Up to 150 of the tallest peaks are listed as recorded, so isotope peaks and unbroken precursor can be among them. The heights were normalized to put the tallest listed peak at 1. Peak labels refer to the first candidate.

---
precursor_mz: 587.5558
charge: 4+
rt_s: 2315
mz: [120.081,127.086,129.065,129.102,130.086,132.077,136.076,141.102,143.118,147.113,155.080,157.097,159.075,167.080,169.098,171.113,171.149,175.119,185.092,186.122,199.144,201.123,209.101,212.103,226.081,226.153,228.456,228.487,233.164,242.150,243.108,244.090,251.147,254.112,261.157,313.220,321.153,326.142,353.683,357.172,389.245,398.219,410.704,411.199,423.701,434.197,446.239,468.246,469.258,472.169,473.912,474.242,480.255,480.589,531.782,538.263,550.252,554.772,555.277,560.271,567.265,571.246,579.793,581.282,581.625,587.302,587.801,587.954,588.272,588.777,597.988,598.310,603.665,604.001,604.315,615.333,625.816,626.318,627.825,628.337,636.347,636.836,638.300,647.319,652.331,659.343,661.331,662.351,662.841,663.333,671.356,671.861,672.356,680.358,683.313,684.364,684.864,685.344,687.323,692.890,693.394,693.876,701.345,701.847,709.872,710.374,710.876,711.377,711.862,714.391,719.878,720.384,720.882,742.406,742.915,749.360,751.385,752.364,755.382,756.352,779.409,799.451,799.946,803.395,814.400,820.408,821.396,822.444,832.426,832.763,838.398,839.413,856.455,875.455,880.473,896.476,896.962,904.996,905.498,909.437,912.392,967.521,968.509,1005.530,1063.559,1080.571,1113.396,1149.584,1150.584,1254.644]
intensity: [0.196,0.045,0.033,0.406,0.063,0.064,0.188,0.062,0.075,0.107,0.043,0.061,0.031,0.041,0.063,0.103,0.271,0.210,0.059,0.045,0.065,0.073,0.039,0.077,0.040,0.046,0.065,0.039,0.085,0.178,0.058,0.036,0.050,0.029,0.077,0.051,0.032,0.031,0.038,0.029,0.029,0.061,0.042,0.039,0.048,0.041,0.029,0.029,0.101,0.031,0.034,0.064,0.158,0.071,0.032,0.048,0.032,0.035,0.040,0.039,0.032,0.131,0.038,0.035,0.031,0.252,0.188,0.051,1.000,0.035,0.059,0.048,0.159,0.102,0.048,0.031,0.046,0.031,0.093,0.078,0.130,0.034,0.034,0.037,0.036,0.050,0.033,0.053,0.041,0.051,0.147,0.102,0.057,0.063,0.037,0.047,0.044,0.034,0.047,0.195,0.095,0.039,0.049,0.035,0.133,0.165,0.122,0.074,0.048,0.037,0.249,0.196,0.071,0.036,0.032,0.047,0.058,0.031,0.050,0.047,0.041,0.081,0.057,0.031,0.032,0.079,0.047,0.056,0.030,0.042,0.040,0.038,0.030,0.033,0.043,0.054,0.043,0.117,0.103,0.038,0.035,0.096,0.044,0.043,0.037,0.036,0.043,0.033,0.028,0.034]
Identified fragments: 129.10 is y1-H2O, 719.88 is y13^2+, 120.08 is Imm-F, 720.38 is y13^2+ 13C, 480.26 is y13^3+, 671.36 is y12^2+, 147.11 is y1, 671.86 is y12^2+ 13C, 469.26 is b4, 967.52 is y8, 233.16 is a2, 820.41 is b8-H2O, 261.16 is b2, 720.88 is y13^2+ 13C2, 480.59 is y13^3+ 13C, 680.36 is b6, 130.09 is y1-NH3, 398.22 is b3, 751.39 is b7, 662.35 is b6-H2O, 663.33 is b6-NH3, 538.26 is b11-H2O^2+, 821.40 is b8-NH3, 880.47 is y7, 410.70 is b8-H2O^2+, 662.84 is y12-NH3^2+, 411.20 is b8-NH3^2+, 1063.56 is y9-NH3, 389.25 is y3
Sequence: IFHAPNASAPSSSLSTFKDKNK
Estimated probability: 0.90
Calculated monoisotopic mass: 2346.1968 Da
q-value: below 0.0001
From protein: Activity-dependent neuroprotector homeobox protein (ADNP, Q9H2P0)
Protein positions: 127-148
Organism: Homo sapiens
Observed mass: 2346.194 Da

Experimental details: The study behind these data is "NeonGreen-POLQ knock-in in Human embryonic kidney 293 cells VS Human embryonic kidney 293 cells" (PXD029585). In terms of species, the sample is from Homo sapiens. Recorded for this sample: strain: HEK-293T; material: nuclear extract; extract: mNeonGreen-Trap immunoprecipitation. Proteins were cut into peptides with trypsin. These are HCD spectra acquired on Orbitrap Exploris 480.